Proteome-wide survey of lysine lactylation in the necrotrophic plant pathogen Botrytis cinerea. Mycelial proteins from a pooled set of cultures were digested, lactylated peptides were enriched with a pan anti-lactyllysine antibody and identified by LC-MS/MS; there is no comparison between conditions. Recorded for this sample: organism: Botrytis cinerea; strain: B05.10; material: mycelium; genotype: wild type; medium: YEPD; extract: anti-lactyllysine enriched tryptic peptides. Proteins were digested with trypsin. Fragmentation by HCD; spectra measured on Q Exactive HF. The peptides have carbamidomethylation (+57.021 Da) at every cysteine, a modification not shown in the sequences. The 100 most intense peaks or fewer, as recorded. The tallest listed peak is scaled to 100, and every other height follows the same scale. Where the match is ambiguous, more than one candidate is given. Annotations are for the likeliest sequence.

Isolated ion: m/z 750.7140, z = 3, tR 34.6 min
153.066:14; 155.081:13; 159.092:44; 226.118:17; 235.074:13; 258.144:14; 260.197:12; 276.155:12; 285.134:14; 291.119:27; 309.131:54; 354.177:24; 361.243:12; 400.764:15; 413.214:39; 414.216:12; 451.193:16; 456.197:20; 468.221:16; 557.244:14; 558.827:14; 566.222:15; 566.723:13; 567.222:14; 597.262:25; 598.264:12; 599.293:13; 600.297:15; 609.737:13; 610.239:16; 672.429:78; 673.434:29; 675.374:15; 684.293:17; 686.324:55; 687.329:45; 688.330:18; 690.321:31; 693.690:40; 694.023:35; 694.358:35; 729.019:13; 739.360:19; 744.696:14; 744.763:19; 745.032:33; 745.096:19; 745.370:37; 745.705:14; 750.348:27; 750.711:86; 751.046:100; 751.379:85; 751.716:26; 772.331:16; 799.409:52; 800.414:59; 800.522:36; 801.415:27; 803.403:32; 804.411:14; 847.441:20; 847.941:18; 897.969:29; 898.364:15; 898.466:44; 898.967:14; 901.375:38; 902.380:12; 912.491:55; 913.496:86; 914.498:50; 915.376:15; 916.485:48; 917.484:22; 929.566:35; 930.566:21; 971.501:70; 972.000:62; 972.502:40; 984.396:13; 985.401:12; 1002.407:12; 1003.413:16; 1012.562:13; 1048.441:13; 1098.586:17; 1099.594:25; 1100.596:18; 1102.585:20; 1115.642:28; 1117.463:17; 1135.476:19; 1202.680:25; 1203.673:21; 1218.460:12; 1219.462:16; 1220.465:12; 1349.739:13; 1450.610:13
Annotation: 260.197 [y2 +LK], 361.243 [y3 +T], 672.429 [y5 +PK(+86.04)], 800.522 [y6 +K], 400.764 [y6^2], 929.566 [y7 +E], 1115.642 [y8 +W], 1202.680 [y9 +S], 1349.739 [y10 +F], 675.374 [y10^2], 847.441 [y13^2 +SQE], 897.969 [y14^2 +T], 971.501 [y15^2 +F], 693.690 [y16^3 +H], 309.131 [b3 +NGH], 456.197 [b4 +F], 557.244 [b5 +T], 772.331 [b7 +SQ], 901.375 [b8 +E], 451.193 [b8^2], 1048.441 [b9 +F], 1135.476 [b10 +S], 1450.610 [b12 +WE], 291.119 [b3-H2O], 1117.463 [b10-H2O], 744.696 [prec-H2O^3], 745.032 [prec-NH3^3], 750.711 [prec^3], 159.092 [Imm-W], 673.434 [y5 M+1], 694.023 [y16^3 M+1], 694.358 [y16^3 M+2], 745.370 [prec-NH3^3 M+1], 745.705 [prec-NH3^3 M+2], 751.046 [prec^3 M+1], 751.379 [prec^3 M+2], 751.716 [prec^3 M+3], 847.941 [y13^2 M+1], 898.466 [y14^2 M+1], 898.967 [y14^2 M+2], 902.380 [b8 M+1], 930.566 [y7 M+1], 972.000 [y15^2 M+1], 972.502 [y15^2 M+2], 1203.673 [y9 M+1]
Putative IDs:
1. NGHFTSQEFSWEKPK(+86.04)TLK - 85%
Calculated mass: 2249.1117 Da
Precursor mass error: +3.8 ppm
Matched intensity: 53%
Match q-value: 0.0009